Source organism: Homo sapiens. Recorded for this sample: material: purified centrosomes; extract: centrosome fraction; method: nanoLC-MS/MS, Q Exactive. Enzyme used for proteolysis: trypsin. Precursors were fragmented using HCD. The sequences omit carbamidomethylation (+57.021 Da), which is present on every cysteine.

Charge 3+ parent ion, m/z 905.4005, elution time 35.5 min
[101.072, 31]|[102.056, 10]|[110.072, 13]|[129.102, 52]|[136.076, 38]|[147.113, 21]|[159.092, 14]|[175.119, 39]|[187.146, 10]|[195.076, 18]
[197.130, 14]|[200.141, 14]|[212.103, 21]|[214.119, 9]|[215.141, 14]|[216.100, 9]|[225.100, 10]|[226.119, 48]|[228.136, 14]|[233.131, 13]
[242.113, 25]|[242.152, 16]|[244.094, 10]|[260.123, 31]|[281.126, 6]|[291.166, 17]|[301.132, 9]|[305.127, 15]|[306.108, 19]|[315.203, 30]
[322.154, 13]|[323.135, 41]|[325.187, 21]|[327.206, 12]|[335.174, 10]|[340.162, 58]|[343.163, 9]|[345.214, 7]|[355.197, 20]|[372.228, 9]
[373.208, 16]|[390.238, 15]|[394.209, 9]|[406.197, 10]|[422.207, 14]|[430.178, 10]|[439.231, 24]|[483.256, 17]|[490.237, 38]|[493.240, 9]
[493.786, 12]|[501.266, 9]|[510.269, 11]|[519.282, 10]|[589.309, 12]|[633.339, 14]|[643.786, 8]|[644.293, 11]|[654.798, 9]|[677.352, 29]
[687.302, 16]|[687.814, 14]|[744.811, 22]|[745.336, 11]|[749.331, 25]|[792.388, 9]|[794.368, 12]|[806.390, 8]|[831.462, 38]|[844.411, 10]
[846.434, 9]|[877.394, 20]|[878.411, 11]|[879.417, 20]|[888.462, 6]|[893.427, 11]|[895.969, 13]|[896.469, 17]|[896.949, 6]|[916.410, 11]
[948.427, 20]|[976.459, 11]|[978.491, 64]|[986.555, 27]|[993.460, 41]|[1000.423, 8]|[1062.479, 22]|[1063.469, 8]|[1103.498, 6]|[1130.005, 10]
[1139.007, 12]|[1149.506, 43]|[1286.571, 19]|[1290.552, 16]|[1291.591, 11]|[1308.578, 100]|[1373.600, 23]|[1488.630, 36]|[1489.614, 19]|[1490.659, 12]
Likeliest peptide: NPQVASTWNEVN[+0.9840]SHSNAQCVSNNR, almost certain
Mods: deamidation on N12; Theoretical neutral mass: 2713.1899 Da; Intensity explained: 41%; Bonds covered: 15 of 23; Protein match: Pericentriolar material 1 protein (PCM1, Q15154); Residues: 550-573; Residues the ladder does not order: N1-P2, S6-V11, S21-N23
Annotation: 101.072 imm Q | 102.056 imm E | 110.072 imm H | 159.092 imm W | 175.119 y1 | 195.076 b2-NH3 | 212.103 b2 | 242.113 int AST-H2O | 260.123 int AST | 322.154 b3-H2O | 323.135 b3-NH3 | 325.187 int PQV | 340.162 b3 | 343.163 int NEV | 422.207 b4-NH3 | 439.231 b4 | 483.256 int PQVAS | 490.237 y4 | 493.240 b5-NH3 | 510.269 b5 | 589.309 y5 | 643.786 y11 2+ | 644.293 y11 2+ isotope | 687.302 y12 2+ | 744.811 y13 2+ | 749.331 y6 | 877.394 y7 | 948.427 y8 | 1000.423 y17-NH3 2+ | 1062.479 y9 | 1063.469 b19 2+ | 1149.506 y10 | 1286.571 y11 | 1291.591 y23-H2O 2+ | 1373.600 y12 | 1488.630 y13